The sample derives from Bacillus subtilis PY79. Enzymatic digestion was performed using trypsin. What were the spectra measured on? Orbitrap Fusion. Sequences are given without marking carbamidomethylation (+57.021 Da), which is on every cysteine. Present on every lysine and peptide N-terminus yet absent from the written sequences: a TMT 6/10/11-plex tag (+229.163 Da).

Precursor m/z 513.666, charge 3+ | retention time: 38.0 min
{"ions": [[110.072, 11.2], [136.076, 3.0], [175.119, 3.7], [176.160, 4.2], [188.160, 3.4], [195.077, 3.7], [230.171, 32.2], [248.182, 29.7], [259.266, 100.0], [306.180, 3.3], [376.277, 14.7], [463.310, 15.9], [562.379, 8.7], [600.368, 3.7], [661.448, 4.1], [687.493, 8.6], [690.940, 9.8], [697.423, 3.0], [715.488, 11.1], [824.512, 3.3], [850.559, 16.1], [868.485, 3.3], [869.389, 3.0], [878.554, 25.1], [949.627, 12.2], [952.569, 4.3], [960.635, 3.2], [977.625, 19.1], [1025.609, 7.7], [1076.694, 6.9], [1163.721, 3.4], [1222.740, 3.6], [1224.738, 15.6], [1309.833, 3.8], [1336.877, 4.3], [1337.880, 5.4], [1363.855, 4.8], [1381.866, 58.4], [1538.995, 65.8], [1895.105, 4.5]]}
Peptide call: KGAYVVSK (99%)
Modified residues: only the fixed ones; Monoisotopic mass: 1537.9800 Da; Explained intensity: 46%; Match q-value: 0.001; Organism: Bacillus subtilis; Measured neutral mass: 1537.976 Da; Specificity: one end was not made by the enzyme; Stretches of unproven order: G2-A3
Peak labels:
136.076  Y immonium
230.171  whole tag
376.277  y1+
463.310  y2+
562.379  y3+
661.448  y4+
687.493  a3+
715.488  b3+
824.512  y5+
850.559  a4+
878.554  b4+
949.627  a5+
952.569  y7+
977.625  b5+
1076.694  b6+
1163.721  b7+
1538.995  prec+